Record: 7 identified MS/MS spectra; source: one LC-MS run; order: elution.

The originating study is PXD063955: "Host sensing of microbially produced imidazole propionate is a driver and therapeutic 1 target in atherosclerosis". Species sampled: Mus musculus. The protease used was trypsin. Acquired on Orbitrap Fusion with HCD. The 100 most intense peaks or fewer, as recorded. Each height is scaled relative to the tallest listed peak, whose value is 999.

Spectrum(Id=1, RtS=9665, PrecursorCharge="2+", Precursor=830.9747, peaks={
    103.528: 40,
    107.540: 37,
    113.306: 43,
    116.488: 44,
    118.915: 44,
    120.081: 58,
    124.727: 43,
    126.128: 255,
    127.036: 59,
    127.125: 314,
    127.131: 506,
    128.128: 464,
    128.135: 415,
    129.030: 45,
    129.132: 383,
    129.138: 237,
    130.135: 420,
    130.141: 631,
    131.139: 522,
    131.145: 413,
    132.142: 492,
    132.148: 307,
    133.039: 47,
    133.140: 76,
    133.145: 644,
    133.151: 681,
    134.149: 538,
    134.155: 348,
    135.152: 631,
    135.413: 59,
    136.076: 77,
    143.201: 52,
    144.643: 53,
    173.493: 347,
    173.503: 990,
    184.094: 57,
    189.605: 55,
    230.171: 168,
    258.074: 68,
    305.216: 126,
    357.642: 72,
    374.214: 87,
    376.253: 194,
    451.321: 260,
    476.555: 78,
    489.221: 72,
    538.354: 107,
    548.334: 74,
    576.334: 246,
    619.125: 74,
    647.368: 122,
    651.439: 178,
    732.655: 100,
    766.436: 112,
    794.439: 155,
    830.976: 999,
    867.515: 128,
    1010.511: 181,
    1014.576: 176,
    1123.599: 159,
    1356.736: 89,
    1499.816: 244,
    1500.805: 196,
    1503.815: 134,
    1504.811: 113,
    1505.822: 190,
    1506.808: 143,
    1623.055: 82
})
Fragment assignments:
- y1, 451.321
- y2, 538.354
- y3, 651.439
- y5, 867.515
- y6, 1014.576
- b1, 376.253
- b3, 576.334
- b4, 647.368
- b5, 794.439
- b7, 1010.511
- b8, 1123.599
- a3, 548.334
- prec(2+), 830.976
- Imm-F, 120.081
- tag ion, 305.216
- reporter, 126.128
- reporter, 127.125
- reporter, 127.131
- reporter, 128.128
- reporter, 128.135
- reporter, 129.132
- reporter, 129.138
- reporter, 130.135
- reporter, 130.141
- reporter, 131.139
- reporter, 131.145
- reporter, 132.142
- reporter, 132.148
- reporter, 133.140
- reporter, 133.145
- reporter, 133.151
- reporter, 134.149
- reporter, 134.155
- reporter, 135.152
Shortlist:
1) (tmtpro)-AAEAFSELSK(tmtpro)	high, 99%
PTMs: a TMTpro tag on the N-terminus and a TMTpro tag on K10; Matched intensity: 74%; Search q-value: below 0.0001

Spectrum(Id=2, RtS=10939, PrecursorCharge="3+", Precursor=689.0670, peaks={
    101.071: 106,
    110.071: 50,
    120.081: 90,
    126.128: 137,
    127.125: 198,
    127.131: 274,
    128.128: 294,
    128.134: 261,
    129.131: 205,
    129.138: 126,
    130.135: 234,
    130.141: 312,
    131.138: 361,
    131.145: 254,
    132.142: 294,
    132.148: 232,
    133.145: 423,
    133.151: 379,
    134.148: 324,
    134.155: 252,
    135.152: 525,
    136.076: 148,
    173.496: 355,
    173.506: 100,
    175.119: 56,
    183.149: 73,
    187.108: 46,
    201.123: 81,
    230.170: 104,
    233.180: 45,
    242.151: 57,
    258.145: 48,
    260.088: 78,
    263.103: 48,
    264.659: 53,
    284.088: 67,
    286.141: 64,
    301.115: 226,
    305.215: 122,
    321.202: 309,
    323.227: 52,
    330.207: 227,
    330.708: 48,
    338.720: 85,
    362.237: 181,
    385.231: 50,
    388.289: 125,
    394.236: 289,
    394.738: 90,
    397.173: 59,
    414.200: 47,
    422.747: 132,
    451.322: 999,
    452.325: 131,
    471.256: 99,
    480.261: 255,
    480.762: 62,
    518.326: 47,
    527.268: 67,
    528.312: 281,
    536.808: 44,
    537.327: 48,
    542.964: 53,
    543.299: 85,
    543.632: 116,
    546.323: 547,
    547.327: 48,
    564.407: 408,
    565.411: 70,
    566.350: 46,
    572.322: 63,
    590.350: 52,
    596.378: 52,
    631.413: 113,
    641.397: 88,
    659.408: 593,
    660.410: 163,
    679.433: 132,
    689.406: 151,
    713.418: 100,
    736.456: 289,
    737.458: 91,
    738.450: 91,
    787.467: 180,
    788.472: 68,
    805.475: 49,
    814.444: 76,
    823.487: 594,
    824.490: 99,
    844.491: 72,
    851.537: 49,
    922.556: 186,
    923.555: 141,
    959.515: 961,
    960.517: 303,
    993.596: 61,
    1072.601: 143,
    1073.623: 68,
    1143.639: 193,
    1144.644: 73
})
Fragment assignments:
- y1, 451.322
- y2, 564.407
- y3, 679.433
- y4, 736.456
- y5, 823.487
- y6, 922.556
- y7, 993.596
- b1, 362.237
- b3, 546.323
- b4, 659.408
- b5, 787.467
- b6, 844.491
- b7, 959.515
- b8, 1072.601
- b9, 1143.639
- y5-H2O, 805.475
- b3-H2O, 528.312
- b4-H2O, 641.397
- a3, 518.326
- a4, 631.413
- internal VS, 187.108
- internal SL, 201.123
- internal LQ, 242.151
- internal AVS, 258.145
- internal SGD, 260.088
- internal GDL, 286.141
- internal QGD, 301.115
- internal LQGD, 414.200
- Imm-Q, 101.071
- tag ion, 305.215
- reporter, 126.128
- reporter, 127.125
- reporter, 127.131
- reporter, 128.128
- reporter, 128.134
- reporter, 129.131
- reporter, 129.138
- reporter, 130.135
- reporter, 130.141
- reporter, 131.138
- reporter, 131.145
- reporter, 132.142
- reporter, 132.148
- reporter, 133.145
- reporter, 133.151
- reporter, 134.148
- reporter, 134.155
- reporter, 135.152
- y1 13C, 452.325
- b3 13C, 547.327
- y2 13C, 565.411
- b4 13C, 660.410
- y4 13C, 737.458
- b5 13C, 788.472
- y5 13C, 824.490
- y6 13C, 923.555
- b7 13C, 960.517
- b9 13C, 1144.644
Shortlist:
1) (tmtpro)-GPSLQGDLAVSGDIK(tmtpro)	high, 99%
PTMs: a TMTpro tag on the N-terminus and a TMTpro tag on K15; Matched intensity: 76%; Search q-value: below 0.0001

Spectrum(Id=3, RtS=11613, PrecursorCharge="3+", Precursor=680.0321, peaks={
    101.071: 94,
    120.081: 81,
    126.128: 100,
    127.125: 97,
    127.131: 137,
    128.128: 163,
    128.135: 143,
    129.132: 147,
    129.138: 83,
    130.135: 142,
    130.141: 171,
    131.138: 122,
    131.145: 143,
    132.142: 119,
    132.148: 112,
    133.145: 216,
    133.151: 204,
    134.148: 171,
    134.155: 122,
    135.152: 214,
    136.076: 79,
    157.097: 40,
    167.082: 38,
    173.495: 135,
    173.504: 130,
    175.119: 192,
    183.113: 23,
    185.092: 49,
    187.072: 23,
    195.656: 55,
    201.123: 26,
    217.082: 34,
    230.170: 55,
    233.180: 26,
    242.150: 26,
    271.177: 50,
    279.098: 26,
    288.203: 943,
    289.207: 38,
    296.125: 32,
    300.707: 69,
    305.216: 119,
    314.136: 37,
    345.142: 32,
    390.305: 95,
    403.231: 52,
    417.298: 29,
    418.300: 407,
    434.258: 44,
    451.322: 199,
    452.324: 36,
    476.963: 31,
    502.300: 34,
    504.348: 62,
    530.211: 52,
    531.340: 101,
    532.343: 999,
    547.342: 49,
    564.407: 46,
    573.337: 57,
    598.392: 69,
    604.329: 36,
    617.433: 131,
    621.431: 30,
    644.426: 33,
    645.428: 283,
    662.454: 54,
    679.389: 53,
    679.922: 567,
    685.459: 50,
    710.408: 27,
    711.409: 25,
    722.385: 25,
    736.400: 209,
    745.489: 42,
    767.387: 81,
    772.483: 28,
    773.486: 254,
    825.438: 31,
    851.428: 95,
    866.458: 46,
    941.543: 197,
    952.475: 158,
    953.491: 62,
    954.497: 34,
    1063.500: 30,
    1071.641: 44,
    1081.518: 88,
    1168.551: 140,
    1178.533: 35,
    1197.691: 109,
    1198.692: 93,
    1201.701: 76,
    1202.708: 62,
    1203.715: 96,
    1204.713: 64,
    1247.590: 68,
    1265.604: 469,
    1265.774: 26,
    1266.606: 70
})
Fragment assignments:
- y1, 175.119
- y2, 288.203
- y3, 403.231
- y4, 502.300
- y5, 573.337
- y6, 736.400
- y7, 851.428
- y8, 952.475
- y9, 1081.518
- y10, 1168.551
- y11, 1265.604
- b1, 418.300
- b2, 532.343
- b3, 645.428
- b4, 773.486
- y2-NH3, 271.177
- y9-H2O, 1063.500
- y11-H2O, 1247.590
- a1, 390.305
- a2, 504.348
- a3, 617.433
- a4, 745.489
- internal PS-CO, 157.097
- internal PS-H2O, 167.082
- internal PS, 185.092
- internal SE, 217.082
- internal IQ, 242.150
- internal DY, 279.098
- internal PSE-H2O, 296.125
- internal PSE, 314.136
- internal PSETD, 530.211
- Imm-Q, 101.071
- Imm-Y, 136.076
- tag ion, 305.216
- reporter, 126.128
- reporter, 127.125
- reporter, 127.131
- reporter, 128.128
- reporter, 128.135
- reporter, 129.132
- reporter, 129.138
- reporter, 130.135
- reporter, 130.141
- reporter, 131.138
- reporter, 131.145
- reporter, 132.142
- reporter, 132.148
- reporter, 133.145
- reporter, 133.151
- reporter, 134.148
- reporter, 134.155
- reporter, 135.152
- y2 13C, 289.207
- y11 13C, 1266.606
Shortlist:
1) (tmtpro)-LNIQPSETDYAVDIR	high, 99%
PTMs: a TMTpro tag on the N-terminus; Matched intensity: 72%; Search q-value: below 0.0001
Further peaks fit a co-eluting peptide: (tmtpro)-EIYDQFGEEGLK(tmtpro)/3 at m/z 679.37, with y1 451.322, b2 547.342, y2 564.407, y3 621.431, b3 710.408, b4 825.438, b5 953.491

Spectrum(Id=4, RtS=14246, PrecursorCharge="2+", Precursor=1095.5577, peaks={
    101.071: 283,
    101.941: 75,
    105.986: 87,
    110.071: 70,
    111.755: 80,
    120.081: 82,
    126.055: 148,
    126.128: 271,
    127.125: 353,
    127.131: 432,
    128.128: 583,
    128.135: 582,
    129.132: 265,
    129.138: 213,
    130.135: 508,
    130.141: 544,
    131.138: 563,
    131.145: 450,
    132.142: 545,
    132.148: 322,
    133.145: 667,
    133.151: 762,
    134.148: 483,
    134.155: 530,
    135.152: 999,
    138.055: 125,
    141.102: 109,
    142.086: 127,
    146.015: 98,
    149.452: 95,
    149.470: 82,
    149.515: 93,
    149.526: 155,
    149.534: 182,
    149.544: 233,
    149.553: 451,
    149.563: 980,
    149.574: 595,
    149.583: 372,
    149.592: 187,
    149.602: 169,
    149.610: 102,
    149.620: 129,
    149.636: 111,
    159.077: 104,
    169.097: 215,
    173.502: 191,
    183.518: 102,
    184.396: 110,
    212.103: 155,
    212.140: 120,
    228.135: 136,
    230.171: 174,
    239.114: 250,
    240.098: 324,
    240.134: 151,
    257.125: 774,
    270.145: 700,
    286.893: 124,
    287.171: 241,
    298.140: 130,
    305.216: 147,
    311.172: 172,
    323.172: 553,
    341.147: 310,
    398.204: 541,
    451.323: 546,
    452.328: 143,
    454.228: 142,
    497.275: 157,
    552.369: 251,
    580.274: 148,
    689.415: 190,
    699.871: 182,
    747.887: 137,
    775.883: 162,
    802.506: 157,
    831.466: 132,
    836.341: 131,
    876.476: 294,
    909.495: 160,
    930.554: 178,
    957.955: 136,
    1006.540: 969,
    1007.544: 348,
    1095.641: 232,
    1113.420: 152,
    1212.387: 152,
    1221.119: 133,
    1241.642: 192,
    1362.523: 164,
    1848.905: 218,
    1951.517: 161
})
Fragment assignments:
- y1, 451.323
- y5, 909.495
- y6, 1006.540
- b1, 142.086
- b2, 270.145
- b3, 398.204
- b4, 497.275
- internal PAE, 298.140
- internal PEN, 341.147
- internal QVPE, 454.228
- Imm-Q, 101.071
- Imm-F, 120.081
- tag ion, 305.216
- reporter, 126.128
- reporter, 127.125
- reporter, 127.131
- reporter, 128.128
- reporter, 128.135
- reporter, 129.132
- reporter, 129.138
- reporter, 130.135
- reporter, 130.141
- reporter, 131.138
- reporter, 131.145
- reporter, 132.142
- reporter, 132.148
- reporter, 133.145
- reporter, 133.151
- reporter, 134.148
- reporter, 134.155
- reporter, 135.152
- y1 13C, 452.328
- y6 13C, 1007.544
Shortlist:
1) (ac)-VQQVPENISFPAEEEK(tmtpro)	fairly high, 90%
PTMs: acetylation on the N-terminus and a TMTpro tag on K16; Matched intensity: 53%; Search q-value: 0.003

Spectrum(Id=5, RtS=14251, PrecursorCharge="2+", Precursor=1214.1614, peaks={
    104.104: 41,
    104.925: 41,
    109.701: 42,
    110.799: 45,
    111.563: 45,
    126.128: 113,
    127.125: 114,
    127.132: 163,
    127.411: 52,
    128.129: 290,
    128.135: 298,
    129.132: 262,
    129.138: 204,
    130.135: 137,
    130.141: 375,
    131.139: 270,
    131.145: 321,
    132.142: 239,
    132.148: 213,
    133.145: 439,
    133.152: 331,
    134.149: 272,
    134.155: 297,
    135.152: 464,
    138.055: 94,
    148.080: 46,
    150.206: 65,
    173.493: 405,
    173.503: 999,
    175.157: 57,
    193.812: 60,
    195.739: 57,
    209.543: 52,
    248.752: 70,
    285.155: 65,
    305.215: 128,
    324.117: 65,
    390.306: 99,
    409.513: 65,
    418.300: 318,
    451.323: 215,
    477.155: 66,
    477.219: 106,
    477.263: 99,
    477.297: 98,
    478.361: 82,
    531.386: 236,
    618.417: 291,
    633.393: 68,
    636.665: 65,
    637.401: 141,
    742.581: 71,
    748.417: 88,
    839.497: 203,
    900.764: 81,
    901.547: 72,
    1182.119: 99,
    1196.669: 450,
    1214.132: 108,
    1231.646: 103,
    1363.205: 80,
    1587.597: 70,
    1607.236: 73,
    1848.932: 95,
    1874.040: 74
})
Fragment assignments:
- y1, 451.323
- y2, 637.401
- y4, 839.497
- y7, 1196.669
- b1, 418.300
- b2, 531.386
- b3, 618.417
- b9, 1231.646
- a1, 390.306
- tag ion, 305.215
- reporter, 126.128
- reporter, 127.125
- reporter, 127.132
- reporter, 128.129
- reporter, 128.135
- reporter, 129.132
- reporter, 129.138
- reporter, 130.135
- reporter, 130.141
- reporter, 131.139
- reporter, 131.145
- reporter, 132.142
- reporter, 132.148
- reporter, 133.145
- reporter, 133.152
- reporter, 134.149
- reporter, 134.155
- reporter, 135.152
Shortlist:
1) (tmtpro)-LLSPDGQSEPPYTTWK(tmtpro)	fairly high, 90%
PTMs: a TMTpro tag on the N-terminus and a TMTpro tag on K16; Matched intensity: 64%; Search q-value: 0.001

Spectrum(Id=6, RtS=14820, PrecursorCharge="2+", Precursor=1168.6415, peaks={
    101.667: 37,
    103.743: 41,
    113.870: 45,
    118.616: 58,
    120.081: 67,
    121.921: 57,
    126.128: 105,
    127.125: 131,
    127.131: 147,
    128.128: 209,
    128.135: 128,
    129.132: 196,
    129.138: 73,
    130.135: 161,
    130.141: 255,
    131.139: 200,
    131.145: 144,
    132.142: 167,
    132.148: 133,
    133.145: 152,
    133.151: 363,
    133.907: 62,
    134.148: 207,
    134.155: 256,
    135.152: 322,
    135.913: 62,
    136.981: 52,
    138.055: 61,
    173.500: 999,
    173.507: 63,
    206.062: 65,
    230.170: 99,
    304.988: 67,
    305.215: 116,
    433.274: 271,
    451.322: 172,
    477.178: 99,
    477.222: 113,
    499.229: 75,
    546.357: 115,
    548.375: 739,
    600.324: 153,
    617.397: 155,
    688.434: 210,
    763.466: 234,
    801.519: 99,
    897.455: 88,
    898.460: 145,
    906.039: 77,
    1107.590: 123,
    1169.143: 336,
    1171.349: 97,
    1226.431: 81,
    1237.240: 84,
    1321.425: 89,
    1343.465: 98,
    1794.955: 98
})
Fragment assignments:
- y5, 600.324
- y8, 897.455
- y10, 1107.590
- b1, 433.274
- b2, 546.357
- b3, 617.397
- b4, 688.434
- b5, 801.519
- tag ion, 305.215
- reporter, 126.128
- reporter, 127.125
- reporter, 127.131
- reporter, 128.128
- reporter, 128.135
- reporter, 129.132
- reporter, 129.138
- reporter, 130.135
- reporter, 130.141
- reporter, 131.139
- reporter, 131.145
- reporter, 132.142
- reporter, 132.148
- reporter, 133.145
- reporter, 133.151
- reporter, 134.148
- reporter, 134.155
- reporter, 135.152
Shortlist:
1) (tmtpro)-QLAALGQNEPLPAEAPWAR	fairly high, 90%
PTMs: a TMTpro tag on the N-terminus; Matched intensity: 52%; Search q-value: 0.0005

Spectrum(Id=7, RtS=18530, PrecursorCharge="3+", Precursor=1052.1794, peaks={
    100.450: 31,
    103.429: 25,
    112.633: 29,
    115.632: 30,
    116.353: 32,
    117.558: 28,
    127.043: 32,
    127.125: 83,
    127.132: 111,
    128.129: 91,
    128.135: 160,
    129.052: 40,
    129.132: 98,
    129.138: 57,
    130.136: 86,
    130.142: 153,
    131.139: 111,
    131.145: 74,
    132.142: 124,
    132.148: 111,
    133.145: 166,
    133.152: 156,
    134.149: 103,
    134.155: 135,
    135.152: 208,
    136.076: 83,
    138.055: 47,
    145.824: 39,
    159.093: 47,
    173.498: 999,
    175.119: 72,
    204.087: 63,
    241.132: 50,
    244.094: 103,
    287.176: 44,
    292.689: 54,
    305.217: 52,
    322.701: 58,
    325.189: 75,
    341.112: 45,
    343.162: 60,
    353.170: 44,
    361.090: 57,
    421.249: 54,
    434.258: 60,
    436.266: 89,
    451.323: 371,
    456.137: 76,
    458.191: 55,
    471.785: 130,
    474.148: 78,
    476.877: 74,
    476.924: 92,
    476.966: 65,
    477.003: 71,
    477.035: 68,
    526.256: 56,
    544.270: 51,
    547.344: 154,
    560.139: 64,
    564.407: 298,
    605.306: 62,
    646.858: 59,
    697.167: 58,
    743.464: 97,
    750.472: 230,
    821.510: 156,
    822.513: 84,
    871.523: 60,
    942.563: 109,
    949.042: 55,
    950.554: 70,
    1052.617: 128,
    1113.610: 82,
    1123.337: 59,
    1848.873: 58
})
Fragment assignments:
- y1, 175.119
- y6, 605.306
- b1, 434.258
- b2, 547.344
- b4, 743.464
- b5, 871.523
- b6, 942.563
- Imm-Y, 136.076
- Imm-W, 159.093
- tag ion, 305.217
- reporter, 127.125
- reporter, 127.132
- reporter, 128.129
- reporter, 128.135
- reporter, 129.132
- reporter, 129.138
- reporter, 130.136
- reporter, 130.142
- reporter, 131.139
- reporter, 131.145
- reporter, 132.142
- reporter, 132.148
- reporter, 133.145
- reporter, 133.152
- reporter, 134.149
- reporter, 134.155
- reporter, 135.152
Shortlist:
1) (tmtpro)-ELPVQAYWEADLEDELQTDGSQASR	fairly high, 90%
PTMs: a TMTpro tag on the N-terminus; Matched intensity: 37%; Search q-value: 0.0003